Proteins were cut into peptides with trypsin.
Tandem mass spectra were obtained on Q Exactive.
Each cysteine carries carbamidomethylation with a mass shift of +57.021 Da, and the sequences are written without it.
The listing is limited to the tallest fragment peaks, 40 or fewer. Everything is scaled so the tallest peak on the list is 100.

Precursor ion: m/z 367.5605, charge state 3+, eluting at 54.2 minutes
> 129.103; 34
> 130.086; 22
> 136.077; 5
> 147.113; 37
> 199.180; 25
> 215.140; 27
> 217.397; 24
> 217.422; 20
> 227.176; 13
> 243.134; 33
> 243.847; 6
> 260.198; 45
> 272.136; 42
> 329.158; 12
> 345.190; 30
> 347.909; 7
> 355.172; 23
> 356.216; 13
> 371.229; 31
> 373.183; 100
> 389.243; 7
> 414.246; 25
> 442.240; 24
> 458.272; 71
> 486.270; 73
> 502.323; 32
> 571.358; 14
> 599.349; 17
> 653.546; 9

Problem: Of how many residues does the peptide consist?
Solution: Peptide length = 9 residues.

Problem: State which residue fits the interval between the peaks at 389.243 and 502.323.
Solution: The match is leucine or isoleucine (L/I): gap 113.080, residue mass 113.084.

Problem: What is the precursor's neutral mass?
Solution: Computed: 1099.660 Da. Method: (m/z − 1.00728) × 3.

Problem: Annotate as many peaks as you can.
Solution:
373.183	b3
486.270	b4
458.272	a4
260.198	y2
272.136	b2
147.113	y1
129.103	y1-H2O
243.134	int(LE)
502.323	y4
371.229	y3-H2O
345.190	a3
215.140	int(TL)
199.180	int(LL-CO)
355.172	b3-H2O
130.086	y1-NH3
599.349	b5
571.358	a5
227.176	int(LL)
356.216	int(LLE)
389.243	y3

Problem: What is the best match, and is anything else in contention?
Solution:
- RDTLLLELK: secure, 99%

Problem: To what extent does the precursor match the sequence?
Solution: Theory gives m/z 367.5606; the error is then -0.4 ppm.